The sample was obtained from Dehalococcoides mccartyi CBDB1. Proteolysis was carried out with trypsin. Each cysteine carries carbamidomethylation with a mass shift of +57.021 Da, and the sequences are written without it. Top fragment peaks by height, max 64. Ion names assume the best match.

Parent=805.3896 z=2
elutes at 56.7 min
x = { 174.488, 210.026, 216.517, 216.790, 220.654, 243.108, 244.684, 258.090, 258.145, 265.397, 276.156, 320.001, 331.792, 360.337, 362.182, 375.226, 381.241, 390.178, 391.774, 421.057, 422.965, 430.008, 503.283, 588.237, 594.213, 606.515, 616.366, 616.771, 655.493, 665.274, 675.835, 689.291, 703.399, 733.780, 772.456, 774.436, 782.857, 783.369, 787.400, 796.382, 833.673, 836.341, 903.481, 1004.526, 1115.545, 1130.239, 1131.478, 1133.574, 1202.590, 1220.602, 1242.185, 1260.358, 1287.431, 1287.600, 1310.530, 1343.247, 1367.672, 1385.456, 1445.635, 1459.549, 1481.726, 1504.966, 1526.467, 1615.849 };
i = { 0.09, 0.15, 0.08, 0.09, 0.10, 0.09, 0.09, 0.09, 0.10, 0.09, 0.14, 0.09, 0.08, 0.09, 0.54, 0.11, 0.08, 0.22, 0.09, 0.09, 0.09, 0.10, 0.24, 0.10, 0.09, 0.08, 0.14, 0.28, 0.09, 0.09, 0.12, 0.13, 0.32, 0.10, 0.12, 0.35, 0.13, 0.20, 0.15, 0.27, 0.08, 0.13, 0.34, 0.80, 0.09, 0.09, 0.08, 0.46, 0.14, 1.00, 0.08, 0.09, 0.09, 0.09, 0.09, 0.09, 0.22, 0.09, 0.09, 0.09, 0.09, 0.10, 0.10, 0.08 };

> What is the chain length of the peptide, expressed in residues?
17 amino acid residues.

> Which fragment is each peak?
* 243.108 = b4
* 258.145 = y2-H2O
* 276.156 = y2
* 362.182 = a5
* 375.226 = y3
* 390.178 = b5
* 503.283 = y5
* 588.237 = b7-H2O
* 616.366 = y6
* 689.291 = b8-H2O
* 703.399 = y7
* 774.436 = y8
* 796.382 = prec-H2O^2
* 836.341 = b9
* 903.481 = y9
* 1004.526 = y10
* 1133.574 = y11
* 1202.590 = y12-H2O
* 1220.602 = y12
* 1367.672 = y13
* 1481.726 = y15

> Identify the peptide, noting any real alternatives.
GAGGFSETEASLGAVEK
ID confidence: very high

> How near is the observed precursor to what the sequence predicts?
The deviation from the calculated m/z of 805.3888 is +0.9 ppm.